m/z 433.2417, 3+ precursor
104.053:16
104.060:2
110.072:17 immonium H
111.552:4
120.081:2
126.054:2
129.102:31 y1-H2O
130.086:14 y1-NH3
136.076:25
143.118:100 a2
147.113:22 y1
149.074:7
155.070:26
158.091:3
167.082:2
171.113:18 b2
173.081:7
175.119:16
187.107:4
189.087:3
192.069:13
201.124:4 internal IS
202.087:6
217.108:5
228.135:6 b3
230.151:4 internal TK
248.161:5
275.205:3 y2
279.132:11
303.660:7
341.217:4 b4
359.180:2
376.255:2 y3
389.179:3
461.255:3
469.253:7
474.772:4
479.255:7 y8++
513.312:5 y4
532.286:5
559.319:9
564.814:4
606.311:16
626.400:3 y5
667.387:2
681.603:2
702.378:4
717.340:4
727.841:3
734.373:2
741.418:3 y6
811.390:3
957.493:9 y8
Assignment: GLGISEDLHTKK, probability 0.99
Mods: none
Chemical formula: C56H96N16O19
Explained intensity: 51%
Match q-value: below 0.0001
From protein: Uncharacterized ABC transporter ATP-binding protein YkpA (ykpA, O31716)
Protein positions: 141-152
Taxon: Bacillus subtilis
Neutral mass: 1296.703 Da
Residues the ladder does not order: G1-L2, S5-E6

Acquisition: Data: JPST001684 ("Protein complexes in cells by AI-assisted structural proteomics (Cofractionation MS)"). Species of origin: Bacillus subtilis subsp. subtilis str. 168. Sample details: strain: 168. Digestion protease: trypsin. Source instrument: Q Exactive.